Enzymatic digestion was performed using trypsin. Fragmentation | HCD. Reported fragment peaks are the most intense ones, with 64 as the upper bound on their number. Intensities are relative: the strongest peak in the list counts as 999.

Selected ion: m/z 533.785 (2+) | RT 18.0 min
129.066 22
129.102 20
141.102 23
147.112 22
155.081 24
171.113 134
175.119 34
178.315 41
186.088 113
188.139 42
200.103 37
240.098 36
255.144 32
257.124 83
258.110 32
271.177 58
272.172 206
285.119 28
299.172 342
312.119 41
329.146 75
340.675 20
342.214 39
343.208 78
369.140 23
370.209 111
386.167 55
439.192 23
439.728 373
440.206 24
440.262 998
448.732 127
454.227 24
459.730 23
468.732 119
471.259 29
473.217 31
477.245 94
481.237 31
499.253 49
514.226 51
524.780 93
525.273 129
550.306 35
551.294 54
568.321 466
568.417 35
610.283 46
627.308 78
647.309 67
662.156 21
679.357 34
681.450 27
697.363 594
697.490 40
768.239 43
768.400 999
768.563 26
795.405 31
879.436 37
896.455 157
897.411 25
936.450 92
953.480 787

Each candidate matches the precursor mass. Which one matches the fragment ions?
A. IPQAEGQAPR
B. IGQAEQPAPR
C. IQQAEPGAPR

Select B (IGQAEQPAPR). b and y ions matched in the spectrum: 7 for A, 17 for B and 8 for C.

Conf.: confident
Assignments:
* 175.119 = y1
* 272.172 = y2
* 343.208 = y3
* 440.262 = y4
* 568.321 = y5
* 697.363 = y6
* 768.400 = y7
* 896.455 = y8
* 448.732 = y8++
* 953.480 = y9
* 477.245 = y9++
* 171.113 = b2
* 299.172 = b3
* 370.209 = b4
* 499.253 = b5
* 627.308 = b6
* 795.405 = b8
* 255.144 = y2-NH3
* 551.294 = y5-NH3
* 679.357 = y6-H2O
* 340.675 = y6-NH3++
* 879.436 = y8-NH3
* 439.728 = y8-H2O++
* 936.450 = y9-NH3
* 468.732 = y9-NH3++
* 481.237 = b5-H2O
* 610.283 = b6-NH3
* 271.177 = a3
* 342.214 = a4
* 471.259 = a5
* 524.780 = precursor-H2O++
* 525.273 = precursor-NH3++
* 186.088 = internal GQ
* 200.103 = internal QA
* 240.098 = internal EQ-H2O
* 257.124 = internal GQA
* 258.110 = internal EQ
* 329.146 = internal QAE
* 386.167 = internal GQAE